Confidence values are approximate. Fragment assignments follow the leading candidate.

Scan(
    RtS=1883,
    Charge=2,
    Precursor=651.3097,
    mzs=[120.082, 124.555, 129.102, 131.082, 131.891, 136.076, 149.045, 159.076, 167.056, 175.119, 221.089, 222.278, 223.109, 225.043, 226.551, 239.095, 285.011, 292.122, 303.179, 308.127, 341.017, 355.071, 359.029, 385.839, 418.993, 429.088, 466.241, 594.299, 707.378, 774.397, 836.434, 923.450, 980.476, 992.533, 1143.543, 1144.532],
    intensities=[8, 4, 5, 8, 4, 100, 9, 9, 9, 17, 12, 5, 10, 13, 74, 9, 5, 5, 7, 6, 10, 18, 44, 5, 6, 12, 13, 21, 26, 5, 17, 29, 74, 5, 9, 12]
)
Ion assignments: 131.082 -> a2; 136.076 -> immonium Y; 159.076 -> b2; 175.119 -> y1; 303.179 -> y2; 466.241 -> y3; 594.299 -> y4; 707.378 -> y5; 836.434 -> y6; 923.450 -> y7; 980.476 -> y8; 1143.543 -> y9
Candidate sequences:
* ASYGSELQYQR	very high
Molecular formula: C56H84N16O20
Calculated mass: 1300.6048 Da
Cleavages seen: 9 of 10
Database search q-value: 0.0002
Stretches of unproven order: A1-S2

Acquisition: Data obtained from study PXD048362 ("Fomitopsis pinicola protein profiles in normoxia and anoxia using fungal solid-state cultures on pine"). Sample from Fomitopsis pinicola. Digestion was done with trypsin. Tandem mass spectra were obtained on Orbitrap Exploris 480.